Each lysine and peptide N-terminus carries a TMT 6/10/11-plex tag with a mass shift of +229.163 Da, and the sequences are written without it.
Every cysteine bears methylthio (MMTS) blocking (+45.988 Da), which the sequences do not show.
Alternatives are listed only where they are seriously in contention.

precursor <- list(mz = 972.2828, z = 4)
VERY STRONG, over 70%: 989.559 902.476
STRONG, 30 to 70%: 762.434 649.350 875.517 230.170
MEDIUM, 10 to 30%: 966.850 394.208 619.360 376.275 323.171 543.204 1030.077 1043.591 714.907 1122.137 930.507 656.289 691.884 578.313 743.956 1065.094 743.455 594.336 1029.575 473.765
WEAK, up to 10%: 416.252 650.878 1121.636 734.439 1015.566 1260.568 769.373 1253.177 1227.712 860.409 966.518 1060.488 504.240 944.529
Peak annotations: b7 989.559, y6 902.476, b5 762.434, b4 649.350, b6 875.517, tag ion 230.170, y23^3+ isotope 966.850, y5-H2O^2+ 394.208, y3 619.360, y1 376.275, int PPQ 323.171, int PPQAC 543.204, y15^2+ isotope 1030.077, y17^2+ isotope 1122.137, int PPQACI 656.289, b3 578.313, y9^2+ isotope 743.956, y16^2+ 1065.094, y9^2+ 743.455, y15^2+ 1029.575, y17^2+ 1121.636, a5 734.439, y7 1015.566, y23^3+ 966.518, y13^2+ 944.529
Plausible peptides: {"NFSAIINPPQACILAIGASEDKLIPADNEK": 0.90}
Modified residues: only the fixed ones | Elemental formula: C164[13C]12H288N39[15N]3O51S2 | Calculated monoisotopic mass: 3885.0989 Da | Share of listed intensity explained: 81% | Cleavages seen: 14 of 29 | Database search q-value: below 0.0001 | From protein: Dihydrolipoyllysine-residue acetyltransferase component of pyruvate dehydrogenase complex, mitochondrial (Dlat, Q8BMF4) | Location: 570-599 | Species: Mus musculus | Precursor neutral mass: 3885.102 Da

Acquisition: This sample is of Mus musculus origin. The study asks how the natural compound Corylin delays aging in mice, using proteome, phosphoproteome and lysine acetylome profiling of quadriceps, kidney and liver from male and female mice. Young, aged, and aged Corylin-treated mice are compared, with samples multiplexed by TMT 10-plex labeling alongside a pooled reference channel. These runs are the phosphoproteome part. Sample conditions: strain: C57BL/6J; material: quadriceps muscle; extract: TiO2 phosphopeptide enrichment (acetyl-lysine flow-through); sex: female; mixed groups: young, aged, aged + Corylin, pooled reference. Digestion protease: trypsin. Acquired on Orbitrap Fusion Lumos.